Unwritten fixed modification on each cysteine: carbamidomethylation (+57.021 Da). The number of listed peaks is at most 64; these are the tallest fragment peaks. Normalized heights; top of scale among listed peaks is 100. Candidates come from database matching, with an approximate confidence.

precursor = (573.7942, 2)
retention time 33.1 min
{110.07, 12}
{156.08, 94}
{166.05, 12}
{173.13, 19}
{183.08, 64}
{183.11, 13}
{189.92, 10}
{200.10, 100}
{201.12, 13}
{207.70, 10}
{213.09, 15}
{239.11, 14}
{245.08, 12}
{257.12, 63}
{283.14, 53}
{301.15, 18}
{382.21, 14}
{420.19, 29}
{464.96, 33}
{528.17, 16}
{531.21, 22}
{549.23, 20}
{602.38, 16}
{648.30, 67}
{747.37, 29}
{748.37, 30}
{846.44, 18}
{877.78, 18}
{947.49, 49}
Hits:
- AQTVVVEYTH [high, 99%]
Modified residues: none; Theoretical neutral mass: 1145.5717 Da; Cleavages seen: 8 of 9; Protein: E3 ubiquitin-protein ligase pellino homolog 1 (PELI1, Q96FA3); Position in protein: 84-93; Protein's organism: Homo sapiens; Residues whose order the peaks leave open: A1-Q2
Identified fragments:
ion	m/z
y1	156.08
y2	257.12
y3	420.19
y4	549.23
y5	648.30
y6	747.37
y7	846.44
y8	947.49
b2	200.10
b3	301.15
y2-H2O	239.11
b2-NH3	183.08
b3-H2O	283.14
b4-H2O	382.21
int. TV-CO	173.13
int. TV-H2O	183.11
int. TV	201.12
imm H	110.07

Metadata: In terms of species, the sample is from Homo sapiens. Fragmentation = HCD.